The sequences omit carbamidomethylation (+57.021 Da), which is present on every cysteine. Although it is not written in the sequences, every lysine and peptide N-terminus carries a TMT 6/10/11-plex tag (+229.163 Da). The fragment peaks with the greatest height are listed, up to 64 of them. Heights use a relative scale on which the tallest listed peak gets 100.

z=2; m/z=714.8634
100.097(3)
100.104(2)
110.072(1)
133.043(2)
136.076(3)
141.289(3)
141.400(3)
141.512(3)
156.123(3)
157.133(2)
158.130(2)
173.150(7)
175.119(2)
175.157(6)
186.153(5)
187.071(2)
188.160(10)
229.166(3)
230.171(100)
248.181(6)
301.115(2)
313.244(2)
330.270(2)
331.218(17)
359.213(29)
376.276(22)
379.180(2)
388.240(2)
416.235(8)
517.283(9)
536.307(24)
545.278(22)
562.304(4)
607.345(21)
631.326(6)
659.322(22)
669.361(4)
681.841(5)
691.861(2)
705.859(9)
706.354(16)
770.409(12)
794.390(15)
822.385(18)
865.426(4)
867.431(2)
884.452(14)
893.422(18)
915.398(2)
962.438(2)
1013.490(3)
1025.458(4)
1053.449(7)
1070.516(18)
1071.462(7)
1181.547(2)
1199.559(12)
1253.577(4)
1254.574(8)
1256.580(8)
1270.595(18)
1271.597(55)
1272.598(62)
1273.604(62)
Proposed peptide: EGENYACK
Probability correct: 0.99
Modifications: only the fixed ones | Formula: C55[13C]8H99N13[15N]2O20S | Error: +0.1 ppm | Share of listed intensity explained: 57% | Backbone bonds with an ion: 7 of 7 | From protein: Beta-2-microglobulin (LOC100697370, A0A669D916) | Location: 93-100
Peak labels:
C(cam) immonium 133.04
Y immonium 136.08
whole tag 230.17
internal GEN 301.12
a1 331.22
b1 359.21
y1 376.28
a2 388.24
b2 416.24
a3 517.28
y2 536.31
b3 545.28
y3 607.35
a4 631.33
b4 659.32
p-H2O²⁺ 705.86
p-NH3²⁺ 706.35
y4 770.41
a5 794.39
b5 822.39
a6 865.43
y5-NH3 867.43
y5 884.45
b6 893.42
y6 1013.49
a7 1025.46
b7 1053.45
y7 1070.52

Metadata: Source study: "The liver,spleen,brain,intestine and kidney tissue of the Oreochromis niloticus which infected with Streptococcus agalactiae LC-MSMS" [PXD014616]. The origin of the sample is Oreochromis niloticus niloticus. Sample details: fraction: 5. The proteins had been digested by trypsin. Setup: Q Exactive, HCD.